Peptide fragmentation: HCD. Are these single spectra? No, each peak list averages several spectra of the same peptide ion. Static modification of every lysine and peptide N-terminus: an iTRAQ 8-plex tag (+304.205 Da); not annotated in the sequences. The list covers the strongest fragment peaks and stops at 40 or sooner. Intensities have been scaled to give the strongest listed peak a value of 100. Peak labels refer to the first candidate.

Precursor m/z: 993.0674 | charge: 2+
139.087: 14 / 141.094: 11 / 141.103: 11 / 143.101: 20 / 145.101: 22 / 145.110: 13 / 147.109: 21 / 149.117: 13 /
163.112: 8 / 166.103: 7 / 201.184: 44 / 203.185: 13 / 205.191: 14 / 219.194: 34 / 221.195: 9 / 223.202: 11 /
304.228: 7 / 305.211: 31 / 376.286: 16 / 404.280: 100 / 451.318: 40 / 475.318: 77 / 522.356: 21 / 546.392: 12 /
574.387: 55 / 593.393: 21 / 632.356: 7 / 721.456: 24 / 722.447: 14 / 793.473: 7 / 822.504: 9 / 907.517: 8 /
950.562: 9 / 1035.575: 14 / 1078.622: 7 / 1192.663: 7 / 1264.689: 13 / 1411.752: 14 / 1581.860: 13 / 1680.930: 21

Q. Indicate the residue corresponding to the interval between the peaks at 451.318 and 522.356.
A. The gap equals 71.038 and corresponds to alanine (A), which has a residue mass of 71.037.

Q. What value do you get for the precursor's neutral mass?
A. Neutral mass: 1984.120 Da; formula: (m/z − 1.00728) × 2.

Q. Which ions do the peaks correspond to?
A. [(451.318, "y1 +K"), (522.356, "y2 +A"), (593.393, "y3 +A"), (793.473, "y5 +AE"), (907.517, "y6 +N"), (1035.575, "y8 +GA"), (1264.689, "y10 +TQ"), (1411.752, "y11 +F"), (1581.860, "y13 +AV"), (404.280, "b1 +V"), (475.318, "b2 +A"), (574.387, "b3 +V"), (721.456, "b4 +F"), (822.504, "b5 +T"), (950.562, "b6 +Q"), (1078.622, "b8 +GA"), (1192.663, "b9 +N"), (376.286, "a1"), (546.392, "a3"), (305.211, "cleaved tag"), (722.447, "b4 13C")]

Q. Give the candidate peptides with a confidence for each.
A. VAVFTQGANAEAAK (99%)

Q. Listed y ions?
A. y1, y2, y3, y5, y6, y8, y10, y11 and y13.

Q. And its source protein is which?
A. Large ribosomal subunit protein uL1 (rplA, P0A7L0), residues 75 to 88.

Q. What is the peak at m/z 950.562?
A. What appears at m/z 950.562 is b6, namely the first 6 residues (VAVFTQ), charge 1+.